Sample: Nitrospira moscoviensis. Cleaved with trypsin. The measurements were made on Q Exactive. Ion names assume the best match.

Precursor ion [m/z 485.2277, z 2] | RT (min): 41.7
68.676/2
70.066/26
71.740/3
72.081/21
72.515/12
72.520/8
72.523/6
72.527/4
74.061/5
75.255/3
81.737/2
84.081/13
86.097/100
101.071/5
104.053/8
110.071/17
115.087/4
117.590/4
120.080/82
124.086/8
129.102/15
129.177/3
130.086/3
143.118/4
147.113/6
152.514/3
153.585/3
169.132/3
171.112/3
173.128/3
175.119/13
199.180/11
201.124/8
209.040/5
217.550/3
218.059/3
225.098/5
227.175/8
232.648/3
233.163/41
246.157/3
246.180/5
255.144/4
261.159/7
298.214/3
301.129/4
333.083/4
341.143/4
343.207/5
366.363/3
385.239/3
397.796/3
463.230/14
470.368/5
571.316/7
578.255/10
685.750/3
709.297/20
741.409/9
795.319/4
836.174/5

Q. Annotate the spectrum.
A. 147.113 is y1 +K; 246.180 is y2 +V; 463.230 is y4 +GC[Carbamidomethyl]; 578.255 is y5 +D; 709.297 is y6 +M; 261.159 is b2 +FL; 129.102 is y1-H2O; 130.086 is y1-NH3; 233.163 is a2; 218.059 is int(GC[Carbamidomethyl]); 333.083 is int(DGC[Carbamidomethyl]); 72.081 is immonium V; 84.081 is immonium K-NH3; 86.097 is immonium L/I; 104.053 is immonium M; 120.080 is immonium F

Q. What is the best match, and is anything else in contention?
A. FLMDGC[Carbamidomethyl]VK
Est. probability: 99%

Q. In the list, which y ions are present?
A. y1, y2, y4, y5 and y6.

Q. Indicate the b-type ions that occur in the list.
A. b2.

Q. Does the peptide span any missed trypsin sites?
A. No, none.